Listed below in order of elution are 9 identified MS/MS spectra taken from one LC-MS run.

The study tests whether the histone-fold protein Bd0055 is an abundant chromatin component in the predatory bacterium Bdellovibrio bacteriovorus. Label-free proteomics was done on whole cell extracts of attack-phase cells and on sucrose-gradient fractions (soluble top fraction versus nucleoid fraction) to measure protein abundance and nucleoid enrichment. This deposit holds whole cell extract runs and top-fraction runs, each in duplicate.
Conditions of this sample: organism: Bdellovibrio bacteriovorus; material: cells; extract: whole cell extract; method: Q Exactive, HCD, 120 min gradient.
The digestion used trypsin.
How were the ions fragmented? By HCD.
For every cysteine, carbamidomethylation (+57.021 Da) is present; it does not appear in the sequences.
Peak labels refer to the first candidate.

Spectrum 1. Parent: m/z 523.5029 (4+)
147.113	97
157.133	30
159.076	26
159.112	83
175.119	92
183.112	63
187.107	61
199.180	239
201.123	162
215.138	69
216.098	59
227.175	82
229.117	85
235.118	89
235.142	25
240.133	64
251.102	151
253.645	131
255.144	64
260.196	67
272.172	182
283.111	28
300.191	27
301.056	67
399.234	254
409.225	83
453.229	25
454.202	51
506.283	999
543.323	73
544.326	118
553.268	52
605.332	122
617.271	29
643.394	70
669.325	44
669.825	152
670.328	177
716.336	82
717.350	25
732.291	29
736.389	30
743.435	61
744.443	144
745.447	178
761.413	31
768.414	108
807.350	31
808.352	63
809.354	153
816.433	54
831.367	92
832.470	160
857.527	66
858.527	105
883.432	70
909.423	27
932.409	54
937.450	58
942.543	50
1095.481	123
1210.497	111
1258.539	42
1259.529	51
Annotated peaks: y4+ 506.283; y2+ 272.172; a2+ 201.123; y4++ 253.645; y6+ 768.414; y1+ 175.119; b2+ 229.117; y3+ 409.225; y7+ 883.432; y2-NH3+ 255.144
Match: IDYSGTHAVYTDYVPHPR
Confidence: 90%
Alternatives: none
Explained intensity: 31% | Protein's organism: Bdellovibrio bacteriovorus

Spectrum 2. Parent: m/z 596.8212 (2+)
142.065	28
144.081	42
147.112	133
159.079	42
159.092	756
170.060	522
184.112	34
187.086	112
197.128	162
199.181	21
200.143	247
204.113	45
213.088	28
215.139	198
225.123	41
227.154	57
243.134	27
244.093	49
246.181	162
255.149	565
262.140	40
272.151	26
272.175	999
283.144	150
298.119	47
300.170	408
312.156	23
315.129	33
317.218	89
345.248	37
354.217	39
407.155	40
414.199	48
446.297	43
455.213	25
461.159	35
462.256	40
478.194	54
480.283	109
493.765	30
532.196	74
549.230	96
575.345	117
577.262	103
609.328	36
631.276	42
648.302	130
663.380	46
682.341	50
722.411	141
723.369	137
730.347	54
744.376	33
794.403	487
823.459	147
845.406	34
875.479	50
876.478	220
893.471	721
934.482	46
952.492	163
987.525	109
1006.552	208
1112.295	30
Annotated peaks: a2+ 272.175; immonium W 159.092; y8+ 893.471; y7+ 794.403; b2+ 300.170; y9+ 1006.552; y2+ 246.181; y6+ 723.369; y1+ 147.112; y4+ 480.283; y3+ 317.218; ANEY internal 478.194; NE internal 244.093; VANE internal 414.199; NEY internal 407.155; y5+ 609.328; ANE internal 315.129
Match: WLVANEYAVK
Confidence: 99%
Alternatives: none
Explained intensity: 50% | Protein's organism: Bdellovibrio bacteriovorus

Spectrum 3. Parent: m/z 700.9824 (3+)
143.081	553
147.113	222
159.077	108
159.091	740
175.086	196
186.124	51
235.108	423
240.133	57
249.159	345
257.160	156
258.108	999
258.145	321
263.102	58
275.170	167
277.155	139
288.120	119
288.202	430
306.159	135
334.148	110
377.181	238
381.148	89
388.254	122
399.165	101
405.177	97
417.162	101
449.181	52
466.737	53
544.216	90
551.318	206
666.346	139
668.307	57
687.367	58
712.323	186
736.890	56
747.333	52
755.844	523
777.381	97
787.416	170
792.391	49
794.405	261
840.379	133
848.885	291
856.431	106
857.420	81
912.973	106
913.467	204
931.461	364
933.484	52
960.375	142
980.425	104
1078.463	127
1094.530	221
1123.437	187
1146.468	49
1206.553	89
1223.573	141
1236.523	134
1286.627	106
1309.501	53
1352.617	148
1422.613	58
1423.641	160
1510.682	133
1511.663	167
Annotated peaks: b3+ 258.108; immonium W 159.091; b2+ 143.081; y12++ 755.844; DF-CO internal 235.108; y7+ 931.461; YL-CO internal 249.159; y2-NH3+ 258.145; y13++ 848.885; y6+ 794.405; a4+ 377.181; y1+ 147.113; y8+ 1094.530; y4+ 551.318; y11++ 712.323; y2+ 275.170; y11+ 1423.641; y2-H2O+ 257.160; y10+ 1352.617; y9+ 1223.573; y5+ 666.346; YL internal 277.155; y12+ 1510.682; y3+ 388.254; SAE internal 288.120; SA internal 159.077; SAEE internal 417.162; b4+ 405.177; y6-NH3+ 777.381; YHQD internal 544.216; y9-NH3+ 1206.553; DF internal 263.102; y12-NH3++ 747.333; DFW internal 449.181
Match: AADFWSAEEYHQDYLQK
Confidence: 99%
Alternatives: none
Explained intensity: 70% | Protein's organism: Bdellovibrio bacteriovorus

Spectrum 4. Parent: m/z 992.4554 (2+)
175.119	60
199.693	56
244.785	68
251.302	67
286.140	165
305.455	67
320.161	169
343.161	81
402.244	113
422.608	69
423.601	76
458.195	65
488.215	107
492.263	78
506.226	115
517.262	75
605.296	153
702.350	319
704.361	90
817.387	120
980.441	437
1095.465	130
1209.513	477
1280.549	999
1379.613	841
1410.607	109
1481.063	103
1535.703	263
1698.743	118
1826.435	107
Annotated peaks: y11+ 1280.549; y12+ 1379.613; y10+ 1209.513; y8+ 980.441; y6+ 702.350; y14+ 1535.703; VYG internal 320.161; b3+ 286.140; b6+ 605.296; y9+ 1095.465; y7+ 817.387; y15+ 1698.743; b5+ 506.226; y3+ 402.244; b5-H2O+ 488.215; b7+ 704.361; NDI internal 343.161; y1+ 175.119
Match: ADVYGVVANDYDANDINR
Confidence: 99%
Alternatives: none
Explained intensity: 84% | Protein's organism: Bdellovibrio bacteriovorus

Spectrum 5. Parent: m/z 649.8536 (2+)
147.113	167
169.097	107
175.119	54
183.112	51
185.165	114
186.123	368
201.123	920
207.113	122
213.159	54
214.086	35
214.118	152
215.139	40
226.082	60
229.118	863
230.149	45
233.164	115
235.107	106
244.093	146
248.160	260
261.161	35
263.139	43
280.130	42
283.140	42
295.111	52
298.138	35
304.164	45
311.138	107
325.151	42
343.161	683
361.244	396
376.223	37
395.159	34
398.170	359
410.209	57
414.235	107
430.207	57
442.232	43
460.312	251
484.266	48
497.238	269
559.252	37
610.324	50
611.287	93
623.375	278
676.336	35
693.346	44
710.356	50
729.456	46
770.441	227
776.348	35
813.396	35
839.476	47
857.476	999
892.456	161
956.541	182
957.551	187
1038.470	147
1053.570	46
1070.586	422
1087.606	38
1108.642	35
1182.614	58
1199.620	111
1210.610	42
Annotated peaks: y7+ 857.476; a2+ 201.123; b2+ 229.118; b3+ 343.161; y9+ 1070.586; y3+ 361.244; NV-CO internal 186.123; SFY internal 398.170; y5+ 623.375; VSFY internal 497.238; y2+ 248.160; y4+ 460.312; y6+ 770.441; y8+ isotope 957.551; y8+ 956.541; y1+ 147.113; NV internal 214.118; EN internal 244.093; SF-CO internal 207.113; VL-CO internal 185.165; y10+ 1199.620; FY internal 311.138; a4+ 414.235; SF internal 235.107; EN-H2O internal 226.082; FYV internal 410.209; VL internal 213.159; y9-NH3+ 1053.570; y2-H2O+ 230.149; b4+ 442.232; YV internal 263.139; b3-H2O+ 325.151; LT internal 215.139; YVL internal 376.223; b6+ 676.336
Match: VENVSFYVLTK
Confidence: 99%
Alternatives: none
Explained intensity: 83% | Protein's organism: Bdellovibrio bacteriovorus

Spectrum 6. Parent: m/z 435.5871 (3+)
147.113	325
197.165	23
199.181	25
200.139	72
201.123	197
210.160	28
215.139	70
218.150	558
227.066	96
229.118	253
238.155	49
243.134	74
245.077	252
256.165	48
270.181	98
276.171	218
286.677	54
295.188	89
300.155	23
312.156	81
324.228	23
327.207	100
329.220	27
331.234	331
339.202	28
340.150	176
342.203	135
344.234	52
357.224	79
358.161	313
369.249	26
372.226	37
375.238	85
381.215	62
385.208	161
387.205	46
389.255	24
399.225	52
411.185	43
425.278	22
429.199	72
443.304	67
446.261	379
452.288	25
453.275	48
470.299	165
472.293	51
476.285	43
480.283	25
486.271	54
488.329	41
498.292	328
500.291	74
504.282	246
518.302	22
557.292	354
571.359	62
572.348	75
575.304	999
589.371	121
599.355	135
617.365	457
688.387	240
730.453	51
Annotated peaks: y5+ 575.304; y2+ 218.150; b5+ 617.365; y4+ 446.261; y5-H2O+ 557.292; y3+ 331.234; y1+ 147.113; IED internal 358.161; VE internal 229.118; ED internal 245.077; b4+ 504.282; y6+ 688.387; b2+ 276.171; y2-NH3+ 201.123; IED-H2O internal 340.150; KVEL internal 470.299; VEL internal 342.203; b5-H2O+ 599.355; a5+ 589.371; ED-H2O internal 227.066; b3+ 375.238; EL internal 243.134; y2-H2O+ 200.139; EDLA internal 429.199; EL-CO internal 215.139; b4-H2O+ 486.271; b6+ 730.453; a4+ 476.285; DLA internal 300.155
Match: FKVELIEDLAK
Confidence: 99%
Alternatives: none
Explained intensity: 76% | Protein's organism: Bdellovibrio bacteriovorus

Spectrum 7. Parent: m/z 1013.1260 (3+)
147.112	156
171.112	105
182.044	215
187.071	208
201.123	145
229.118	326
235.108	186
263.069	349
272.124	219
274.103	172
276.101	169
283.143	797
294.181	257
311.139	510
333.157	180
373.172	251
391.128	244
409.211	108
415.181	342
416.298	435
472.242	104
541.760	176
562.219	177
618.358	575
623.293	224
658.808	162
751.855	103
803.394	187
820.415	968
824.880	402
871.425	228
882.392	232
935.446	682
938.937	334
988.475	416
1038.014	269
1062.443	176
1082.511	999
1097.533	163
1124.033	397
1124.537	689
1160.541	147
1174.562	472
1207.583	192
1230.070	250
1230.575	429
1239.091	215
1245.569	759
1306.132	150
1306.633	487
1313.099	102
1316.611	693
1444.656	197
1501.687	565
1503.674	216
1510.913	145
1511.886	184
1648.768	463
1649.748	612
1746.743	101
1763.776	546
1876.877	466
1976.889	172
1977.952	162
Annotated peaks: y9+ 1082.511; y7+ 820.415; YF-CO internal 283.143; y10+ 1245.569; y11+ 1316.611; y20++ isotope 1124.537; y8+ 935.446; y5+ 618.358; y13+ 1501.687; y15+ 1763.776; YF internal 311.139; y21++ 1174.562; y16+ 1876.877; y14+ 1648.768; y3+ 416.298; y22-NH3++ isotope 1230.575; y17++ 988.475; y14++ 824.880; y20++ 1124.033; DM[Oxidation] internal 263.069; b4+ 415.181; y16++ 938.937; DI internal 229.118; y18++ 1038.014; TGDV internal 373.172; y22-NH3++ 1230.070; DM[Oxidation]Q internal 391.128; y15++ 882.392; y10++ 623.293; GDV internal 272.124; b2+ 187.071; y12+ 1444.656; y7-NH3+ 803.394; AY internal 235.108; FGQ internal 333.157; b5+ 562.219; y9++ 541.760; b10+ 1062.443; TGD internal 274.103; M[Oxidation]Q internal 276.101; y11++ 658.808; y1+ 147.112; DI-CO internal 201.123; y15-NH3+ 1746.743
Match: ADIDM[Oxidation]QTGDVVLDFGQAYFDSDSDRLK
Confidence: 99%
Alternatives: none
Explained intensity: 80%

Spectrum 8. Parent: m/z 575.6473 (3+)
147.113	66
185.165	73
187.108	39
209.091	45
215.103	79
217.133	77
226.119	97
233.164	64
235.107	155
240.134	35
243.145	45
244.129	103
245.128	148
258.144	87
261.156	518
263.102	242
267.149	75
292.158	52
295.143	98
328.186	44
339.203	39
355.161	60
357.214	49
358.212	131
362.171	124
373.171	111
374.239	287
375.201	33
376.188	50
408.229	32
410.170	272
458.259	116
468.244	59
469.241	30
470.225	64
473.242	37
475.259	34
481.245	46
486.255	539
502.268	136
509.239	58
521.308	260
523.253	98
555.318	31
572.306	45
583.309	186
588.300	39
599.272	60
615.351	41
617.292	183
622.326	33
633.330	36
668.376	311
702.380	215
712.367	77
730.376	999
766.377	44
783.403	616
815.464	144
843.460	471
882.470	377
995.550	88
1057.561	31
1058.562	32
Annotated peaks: b6+ 730.376; y6+ 783.403; b4+ 486.255; y2+ 261.156; b7+ 843.460; y7+ 882.470; y5+ 668.376; y3+ 374.239; DFF internal 410.170; y4+ 521.308; DF internal 263.102; a6+ 702.380; b5+ 583.309; DF-CO internal 235.107; PF internal 245.128; a7+ 815.464; IPF internal 358.212; VDF internal 362.171; a4+ 458.259; b3+ 373.171; y2-NH3+ 244.129; FF internal 295.143; DFFL internal 523.253; y8+ 995.550; b2+ 258.144; VD internal 215.103; b6-H2O+ 712.367; PF-CO internal 217.133; FF-CO internal 267.149; y1+ 147.113; b3-H2O+ 355.161; b4-H2O+ 468.244; VDFF internal 509.239; b5++ 292.158; y3-NH3+ 357.214; PFLVD internal 572.306; y2-H2O+ 243.145; LVD internal 328.186; y6-NH3+ 766.377; VD-CO internal 187.108; DIPF internal 473.242; b2-H2O+ 240.134; FLN internal 375.201; b9+ isotope 1058.562; FFL internal 408.229; b9+ 1057.561
Match: KEDIPFLVDFFLNK
Confidence: 99%
Alternatives: none
Explained intensity: 88%

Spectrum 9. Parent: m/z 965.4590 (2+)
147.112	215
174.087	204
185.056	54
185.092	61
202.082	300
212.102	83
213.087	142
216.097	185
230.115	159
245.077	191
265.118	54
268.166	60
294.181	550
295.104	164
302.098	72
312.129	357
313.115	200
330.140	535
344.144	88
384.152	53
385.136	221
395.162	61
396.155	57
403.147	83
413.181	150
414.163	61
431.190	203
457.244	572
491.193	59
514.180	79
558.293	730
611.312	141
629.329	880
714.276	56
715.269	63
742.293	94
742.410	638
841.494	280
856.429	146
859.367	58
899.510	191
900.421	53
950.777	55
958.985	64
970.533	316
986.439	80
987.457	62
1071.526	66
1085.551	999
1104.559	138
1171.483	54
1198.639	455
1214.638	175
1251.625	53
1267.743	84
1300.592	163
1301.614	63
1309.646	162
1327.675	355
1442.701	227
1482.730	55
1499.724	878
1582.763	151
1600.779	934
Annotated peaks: y9+ 1085.551; y14+ 1600.779; y5+ 629.329; y13+ 1499.724; y4+ 558.293; y6+ 742.410; y3+ 457.244; y2+ 294.181; b3+ 330.140; y10+ 1198.639; b3-H2O+ 312.129; y11+ 1327.675; y8+ 970.533; b2+ 202.082; y7+ 841.494; y12+ 1442.701; y1+ 147.112; a2+ 174.087; b4+ 431.190; b3-NH3+ 313.115; DE internal 245.077; SQ internal 216.097; y11-H2O+ 1309.646; QT internal 230.115; y14-H2O+ 1582.763; b4-H2O+ 413.181; y5-H2O+ 611.312; DEV internal 344.144; TGDE internal 403.147; QT-H2O internal 212.102; GDE internal 302.098; b4-NH3+ 414.163; b7-H2O+ 714.276; b2-NH3+ 185.056; b11-NH3+ 1171.483; TY internal 265.118
Match: NSQTGDEIDEVLATYFK
Confidence: 99%
Alternatives: none
Explained intensity: 82% | Protein's organism: Bdellovibrio bacteriovorus